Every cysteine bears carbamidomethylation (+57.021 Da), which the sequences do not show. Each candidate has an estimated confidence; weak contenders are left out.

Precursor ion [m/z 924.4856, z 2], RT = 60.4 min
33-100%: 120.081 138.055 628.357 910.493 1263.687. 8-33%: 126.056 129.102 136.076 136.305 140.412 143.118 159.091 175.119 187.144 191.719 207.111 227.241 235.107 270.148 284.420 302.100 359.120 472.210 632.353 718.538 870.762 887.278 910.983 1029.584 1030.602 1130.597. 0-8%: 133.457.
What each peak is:
m/z 175.119: y1 +R
m/z 628.357: y5
m/z 1029.584: y9
m/z 1263.687: y11 +SF
m/z 632.353: y11^2
m/z 472.210: b5
m/z 143.118: a2
m/z 302.100: int DDA
m/z 120.081: Imm-F
m/z 159.091: Imm-W
Best hit: GLDDAISFSSVKPIWGR
Estimated confidence: fairly confident, 90%
Other contenders: nothing close
Chemical formula: C84H130N22O25
Error: -0.6 ppm
Explained intensity: 42%
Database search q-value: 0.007
Precursor neutral mass: 1846.957 Da
Residues the ladder does not order: G1-A5, S7-F8, S9-K12, P13-G16

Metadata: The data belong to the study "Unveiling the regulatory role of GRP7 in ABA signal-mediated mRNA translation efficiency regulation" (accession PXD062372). Taxonomy: Arabidopsis thaliana. The sample: material: seedlings, 3 days old; strain: Col-0; genotype: pACTIN2::FLAG-eL18y transgenic; extract: anti-FLAG immunoprecipitate; method: in-gel digest, nanoLC-MS/MS Q Exactive. Peptides were generated by digestion with trypsin. Fragmentation | HCD.